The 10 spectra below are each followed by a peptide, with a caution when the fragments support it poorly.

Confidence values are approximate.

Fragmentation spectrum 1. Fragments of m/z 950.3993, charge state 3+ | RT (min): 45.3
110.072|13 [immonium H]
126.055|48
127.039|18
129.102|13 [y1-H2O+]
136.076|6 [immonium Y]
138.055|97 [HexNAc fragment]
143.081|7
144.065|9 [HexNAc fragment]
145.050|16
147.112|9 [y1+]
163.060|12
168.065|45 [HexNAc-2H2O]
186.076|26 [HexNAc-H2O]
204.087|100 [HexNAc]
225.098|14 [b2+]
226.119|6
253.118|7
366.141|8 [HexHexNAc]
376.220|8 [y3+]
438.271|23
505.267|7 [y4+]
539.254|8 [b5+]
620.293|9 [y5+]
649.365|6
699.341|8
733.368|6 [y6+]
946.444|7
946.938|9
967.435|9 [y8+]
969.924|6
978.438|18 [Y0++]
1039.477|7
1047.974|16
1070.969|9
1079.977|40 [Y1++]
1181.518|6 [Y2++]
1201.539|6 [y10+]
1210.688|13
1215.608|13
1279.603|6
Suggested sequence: HSSN(HexNAc2Hex3)LSEYASM(ox)IDETQK picked at isotope +1, probability 0.90

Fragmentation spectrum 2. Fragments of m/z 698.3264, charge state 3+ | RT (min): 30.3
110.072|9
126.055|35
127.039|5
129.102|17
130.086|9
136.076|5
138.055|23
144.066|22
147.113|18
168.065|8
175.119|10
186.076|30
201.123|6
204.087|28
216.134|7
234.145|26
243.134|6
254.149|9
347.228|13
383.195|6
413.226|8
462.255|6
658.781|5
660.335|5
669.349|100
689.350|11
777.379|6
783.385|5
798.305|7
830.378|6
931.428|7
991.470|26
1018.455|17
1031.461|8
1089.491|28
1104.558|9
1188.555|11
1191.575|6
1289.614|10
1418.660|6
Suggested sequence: not identified

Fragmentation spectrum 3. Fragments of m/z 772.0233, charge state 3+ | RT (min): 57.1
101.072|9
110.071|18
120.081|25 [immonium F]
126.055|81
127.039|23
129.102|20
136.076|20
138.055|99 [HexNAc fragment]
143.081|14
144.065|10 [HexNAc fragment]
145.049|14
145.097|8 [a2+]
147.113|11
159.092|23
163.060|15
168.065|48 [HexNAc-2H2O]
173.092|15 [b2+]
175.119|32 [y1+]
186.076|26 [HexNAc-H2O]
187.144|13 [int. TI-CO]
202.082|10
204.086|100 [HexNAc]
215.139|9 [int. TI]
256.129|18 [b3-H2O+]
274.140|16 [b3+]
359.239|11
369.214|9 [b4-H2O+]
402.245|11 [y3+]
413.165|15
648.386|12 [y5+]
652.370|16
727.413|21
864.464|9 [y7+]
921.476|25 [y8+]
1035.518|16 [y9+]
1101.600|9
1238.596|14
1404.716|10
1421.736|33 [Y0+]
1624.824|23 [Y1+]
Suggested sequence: TATIN(HexNAc2Hex3)GSEFVNLR, probability 0.90

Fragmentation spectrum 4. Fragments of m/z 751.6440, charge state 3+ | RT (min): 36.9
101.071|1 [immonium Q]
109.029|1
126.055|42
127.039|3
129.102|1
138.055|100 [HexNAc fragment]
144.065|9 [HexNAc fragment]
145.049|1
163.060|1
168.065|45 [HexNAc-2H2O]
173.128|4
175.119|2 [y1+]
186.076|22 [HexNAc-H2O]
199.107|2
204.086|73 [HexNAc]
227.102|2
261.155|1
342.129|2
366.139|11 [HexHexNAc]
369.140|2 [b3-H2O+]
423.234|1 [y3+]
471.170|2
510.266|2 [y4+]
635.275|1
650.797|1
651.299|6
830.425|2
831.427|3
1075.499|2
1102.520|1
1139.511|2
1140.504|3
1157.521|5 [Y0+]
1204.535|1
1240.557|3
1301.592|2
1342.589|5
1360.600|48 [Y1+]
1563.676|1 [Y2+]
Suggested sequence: EEQFN(HexNAc3Hex3)STFR, probability 0.90

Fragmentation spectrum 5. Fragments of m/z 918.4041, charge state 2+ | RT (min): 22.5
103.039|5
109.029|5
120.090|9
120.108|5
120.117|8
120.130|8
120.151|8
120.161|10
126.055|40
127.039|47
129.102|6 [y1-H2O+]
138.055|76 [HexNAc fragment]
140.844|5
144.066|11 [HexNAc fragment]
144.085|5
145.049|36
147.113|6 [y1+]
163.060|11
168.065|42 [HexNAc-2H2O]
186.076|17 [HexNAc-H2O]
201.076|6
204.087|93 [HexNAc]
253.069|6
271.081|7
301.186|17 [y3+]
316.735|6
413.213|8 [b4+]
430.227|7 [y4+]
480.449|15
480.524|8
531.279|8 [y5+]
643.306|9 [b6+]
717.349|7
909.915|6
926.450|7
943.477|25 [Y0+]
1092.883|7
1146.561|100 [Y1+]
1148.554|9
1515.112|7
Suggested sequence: NAN(HexNAc2Hex3)LTEPGK, probability 0.90

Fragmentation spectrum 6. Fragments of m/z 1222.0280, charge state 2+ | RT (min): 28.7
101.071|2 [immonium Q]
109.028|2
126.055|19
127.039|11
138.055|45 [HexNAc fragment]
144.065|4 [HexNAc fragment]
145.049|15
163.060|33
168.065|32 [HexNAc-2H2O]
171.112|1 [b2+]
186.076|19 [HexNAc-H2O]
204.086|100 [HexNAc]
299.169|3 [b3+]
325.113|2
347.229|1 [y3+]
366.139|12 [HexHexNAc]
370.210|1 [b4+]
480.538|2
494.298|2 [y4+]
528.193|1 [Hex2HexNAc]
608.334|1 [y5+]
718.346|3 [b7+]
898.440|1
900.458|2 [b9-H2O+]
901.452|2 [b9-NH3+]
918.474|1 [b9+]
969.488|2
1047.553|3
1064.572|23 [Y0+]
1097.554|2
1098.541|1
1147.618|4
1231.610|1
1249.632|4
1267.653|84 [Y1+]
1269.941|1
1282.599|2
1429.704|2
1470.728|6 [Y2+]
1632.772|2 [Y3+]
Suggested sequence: VAQASN(HexNAc2Hex6)FTVK, probability 0.90

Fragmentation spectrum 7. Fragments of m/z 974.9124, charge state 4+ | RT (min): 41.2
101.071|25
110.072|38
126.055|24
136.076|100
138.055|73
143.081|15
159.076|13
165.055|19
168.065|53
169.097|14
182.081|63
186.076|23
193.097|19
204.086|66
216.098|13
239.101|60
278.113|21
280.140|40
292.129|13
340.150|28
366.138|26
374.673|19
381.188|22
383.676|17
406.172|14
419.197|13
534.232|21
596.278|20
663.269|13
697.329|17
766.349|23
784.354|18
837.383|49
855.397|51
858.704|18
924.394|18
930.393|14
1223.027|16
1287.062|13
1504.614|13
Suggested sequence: unknown

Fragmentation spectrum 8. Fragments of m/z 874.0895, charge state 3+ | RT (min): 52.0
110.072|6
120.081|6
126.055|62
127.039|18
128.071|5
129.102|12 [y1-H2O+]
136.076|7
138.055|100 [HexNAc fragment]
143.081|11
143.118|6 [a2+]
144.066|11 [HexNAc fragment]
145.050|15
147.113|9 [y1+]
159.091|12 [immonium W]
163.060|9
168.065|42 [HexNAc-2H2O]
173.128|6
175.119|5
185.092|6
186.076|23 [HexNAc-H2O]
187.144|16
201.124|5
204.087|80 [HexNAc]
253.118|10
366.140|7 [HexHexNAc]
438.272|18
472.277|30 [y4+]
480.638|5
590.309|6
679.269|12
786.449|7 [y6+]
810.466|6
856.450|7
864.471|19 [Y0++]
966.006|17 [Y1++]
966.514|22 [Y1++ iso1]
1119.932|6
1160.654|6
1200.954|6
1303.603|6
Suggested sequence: GIVN(HexNAc2Hex3)QSTLEWKPVEK, probability 0.90

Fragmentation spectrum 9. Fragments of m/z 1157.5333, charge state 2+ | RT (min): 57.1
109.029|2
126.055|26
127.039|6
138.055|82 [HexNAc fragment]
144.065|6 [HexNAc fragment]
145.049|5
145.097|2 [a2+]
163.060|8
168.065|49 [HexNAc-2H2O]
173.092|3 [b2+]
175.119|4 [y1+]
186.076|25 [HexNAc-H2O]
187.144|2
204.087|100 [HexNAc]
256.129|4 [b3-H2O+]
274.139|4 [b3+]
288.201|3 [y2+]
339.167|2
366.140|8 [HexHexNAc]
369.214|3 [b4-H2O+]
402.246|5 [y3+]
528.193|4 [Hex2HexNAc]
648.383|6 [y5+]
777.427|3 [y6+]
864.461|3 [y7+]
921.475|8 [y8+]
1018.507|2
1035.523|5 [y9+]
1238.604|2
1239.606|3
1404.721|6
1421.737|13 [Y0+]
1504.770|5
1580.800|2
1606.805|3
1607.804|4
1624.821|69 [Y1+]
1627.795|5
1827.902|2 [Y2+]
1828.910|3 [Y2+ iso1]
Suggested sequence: TATIN(HexNAc2Hex3)GSEFVNLR, probability 0.90

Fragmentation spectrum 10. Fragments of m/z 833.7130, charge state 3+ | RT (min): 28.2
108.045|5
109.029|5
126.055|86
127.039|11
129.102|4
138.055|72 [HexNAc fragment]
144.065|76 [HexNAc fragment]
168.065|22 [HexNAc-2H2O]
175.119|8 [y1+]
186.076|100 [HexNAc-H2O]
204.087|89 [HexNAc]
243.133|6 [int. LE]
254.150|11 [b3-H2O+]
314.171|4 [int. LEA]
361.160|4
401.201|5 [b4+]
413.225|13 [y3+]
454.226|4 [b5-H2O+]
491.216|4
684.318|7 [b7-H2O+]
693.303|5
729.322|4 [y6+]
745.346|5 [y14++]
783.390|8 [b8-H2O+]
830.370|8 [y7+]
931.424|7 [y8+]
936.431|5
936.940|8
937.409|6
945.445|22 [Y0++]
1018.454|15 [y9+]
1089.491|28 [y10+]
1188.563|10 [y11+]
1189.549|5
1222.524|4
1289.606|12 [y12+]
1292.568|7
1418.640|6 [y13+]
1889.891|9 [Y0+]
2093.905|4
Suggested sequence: GTLEAETVASTTNSDTHR with O-linked sugar of composition HexNAc3 (+609.238 Da) (unlocalised), probability 0.90

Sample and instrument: Sample species: Drosophila melanogaster. The proteins were cleaved with trypsin. Mass spectrometer Q Exactive, fragmentation HCD.